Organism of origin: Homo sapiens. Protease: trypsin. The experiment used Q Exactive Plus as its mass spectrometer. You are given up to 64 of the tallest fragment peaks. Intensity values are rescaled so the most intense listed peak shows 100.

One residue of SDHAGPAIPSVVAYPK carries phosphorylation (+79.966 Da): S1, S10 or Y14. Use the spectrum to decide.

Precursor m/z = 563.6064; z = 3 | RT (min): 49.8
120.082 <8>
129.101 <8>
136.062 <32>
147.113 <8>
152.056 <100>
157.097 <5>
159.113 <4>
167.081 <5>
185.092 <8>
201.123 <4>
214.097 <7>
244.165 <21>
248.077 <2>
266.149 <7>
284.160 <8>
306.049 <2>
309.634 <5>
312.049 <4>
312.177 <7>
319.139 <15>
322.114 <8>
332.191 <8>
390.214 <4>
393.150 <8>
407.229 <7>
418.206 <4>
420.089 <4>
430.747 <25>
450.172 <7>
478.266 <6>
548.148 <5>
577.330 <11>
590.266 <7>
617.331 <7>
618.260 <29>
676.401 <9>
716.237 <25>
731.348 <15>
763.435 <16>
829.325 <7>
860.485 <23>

ion(s): y8^2+ at 430.747, b7 at 716.237 and y8 at 860.485 | fits: S1 | does not fit: S10. The fragment evidence, y8^2+ at 430.747, b7 at 716.237 and y8 at 860.485, agrees with S1 but not with Y14. The modification is located at S1, i.e. S(+79.97)DHAGPAIPSVVAYPK.

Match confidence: 99%
Assignments:
129.101: y1-H2O
147.113: y1
157.097: int PS-CO
167.081: int PS-H2O
185.092: int PS
244.165: y2
266.149: int PSV-H2O
284.160: int PSV
309.634: b7-H3PO4^2+
322.114: b3-H3PO4
393.150: b4-H3PO4
407.229: y3
420.089: b3
430.747: y8^2+
450.172: b5-H3PO4
478.266: y4
548.148: b5
577.330: y5
617.331: int PSVVAY
618.260: b7-H3PO4
676.401: y6
716.237: b7
731.348: b8-H3PO4
763.435: y7
829.325: b8
860.485: y8